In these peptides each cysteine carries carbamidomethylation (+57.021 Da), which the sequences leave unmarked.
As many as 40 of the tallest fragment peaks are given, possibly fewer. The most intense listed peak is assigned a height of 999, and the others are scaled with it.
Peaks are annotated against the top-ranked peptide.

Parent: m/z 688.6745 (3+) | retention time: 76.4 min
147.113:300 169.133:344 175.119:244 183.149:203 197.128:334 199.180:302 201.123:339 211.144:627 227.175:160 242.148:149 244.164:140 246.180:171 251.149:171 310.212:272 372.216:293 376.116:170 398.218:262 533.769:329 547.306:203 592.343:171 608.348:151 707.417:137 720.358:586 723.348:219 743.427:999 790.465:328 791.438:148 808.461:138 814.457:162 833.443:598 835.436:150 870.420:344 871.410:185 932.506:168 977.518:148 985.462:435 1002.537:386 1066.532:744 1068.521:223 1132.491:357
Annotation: 147.11: y1; 199.18: a2; 227.18: b2; 246.18: y2; 376.12: int. DEM; 592.34: b5; 720.36: y6; 833.44: y7; 932.51: y8; 985.46: b8; 1132.49: b9
Call: LIDHIYDDM(ox)VIDEMVVK (confidence 99%)
PTMs: oxidation on M9
Elemental formula: C91H146N20O30S2
Explained intensity: 29%
Backbone bonds with an ion: 8 of 16
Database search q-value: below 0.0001
From protein: Dolichyl-diphosphooligosaccharide--protein glycosyltransferase subunit 1 (100116460, A0A7M7J4Z7)
Taxon: Nasonia vitripennis
Observed mass: 2063.002 Da

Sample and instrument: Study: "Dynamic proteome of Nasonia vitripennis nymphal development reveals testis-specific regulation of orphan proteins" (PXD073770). Sample origin: Nasonia vitripennis. The sample was digested using trypsin. Measurements were performed with Q Exactive HF as the instrument.